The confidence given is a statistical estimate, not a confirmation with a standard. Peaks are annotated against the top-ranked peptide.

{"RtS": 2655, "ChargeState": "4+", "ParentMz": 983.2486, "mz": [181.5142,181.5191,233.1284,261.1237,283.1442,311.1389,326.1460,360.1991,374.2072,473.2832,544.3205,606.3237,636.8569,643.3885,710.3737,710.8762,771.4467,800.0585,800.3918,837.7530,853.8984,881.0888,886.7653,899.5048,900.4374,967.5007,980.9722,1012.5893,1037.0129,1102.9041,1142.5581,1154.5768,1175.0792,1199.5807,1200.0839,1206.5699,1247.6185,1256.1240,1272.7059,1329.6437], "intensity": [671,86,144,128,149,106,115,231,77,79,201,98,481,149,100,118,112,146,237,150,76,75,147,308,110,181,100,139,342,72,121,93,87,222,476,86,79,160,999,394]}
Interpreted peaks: 360.1991 (y3 +GQR) | 473.2832 (y4 +L) | 544.3205 (y5 +A) | 643.3885 (y6 +V) | 771.4467 (y7 +Q) | 899.5048 (y8 +Q) | 1012.5893 (y9 +I) | 1272.7059 (y11 +PY) | 636.8569 (y11++) | 710.3737 (y12++ +M(+15.99)) | 311.1389 (b2 +YF) | 900.4374 (b8) | 853.8984 (b16++) | 1037.0129 (b20++) | 1142.5581 (b22++ +PN) | 1199.5807 (b23++ +N) | 800.0585 (b23+++) | 1256.1240 (b24++ +L) | 837.7530 (b24+++) | 1329.6437 (b25++ +M(+15.99)) | 886.7653 (b25+++) | 1247.6185 (b24-NH3++) | 283.1442 (a2) | 233.1284 (int. PY-CO) | 261.1237 (int. PY) | 326.1460 (int. PNN) | 374.2072 (int. PYI) | 710.8762 (y12++ isotope) | 800.3918 (b23+++ isotope) | 1200.0839 (b23++ isotope)
Proposed peptide: YFNPIGAHPSGELGEHPVGIPNNLM(+15.99)PYIQQVALGQR (confidence 0.90)
Mods: oxidation on M25 | Molecular formula: C177H269N49O51S | Theoretical neutral mass: 3928.9683 Da | Precursor error: -0.8 ppm | Intensity explained: 80% | Backbone bonds with an ion: 15 of 35 | Measured neutral mass: 3928.965 Da | Order not shown by the fragments: Y1-F2, N3-H8, P9-H16, P17-I20, P21-N22, P26-Y27, G34-R36

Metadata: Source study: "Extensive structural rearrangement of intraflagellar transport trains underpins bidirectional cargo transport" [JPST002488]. Sample from Chlamydomonas reinhardtii. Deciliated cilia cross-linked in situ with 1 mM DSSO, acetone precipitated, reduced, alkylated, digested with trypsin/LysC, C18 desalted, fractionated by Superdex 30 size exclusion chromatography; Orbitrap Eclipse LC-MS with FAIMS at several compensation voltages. Sample conditions: strain: CC-4422 (dhc1b-3, mt+); genotype: dhc1b-3 temperature-sensitive dynein-2 heavy chain mutant; material: cilia; treatment: 34 °C for 10 hours, in situ DSSO cross-linking; medium: Tris-acetate-phosphate (TAP); extract: DSSO cross-linked peptides, size exclusion chromatography fraction; fraction: SEC B2. Protease: trypsin. Recorded on Orbitrap Eclipse.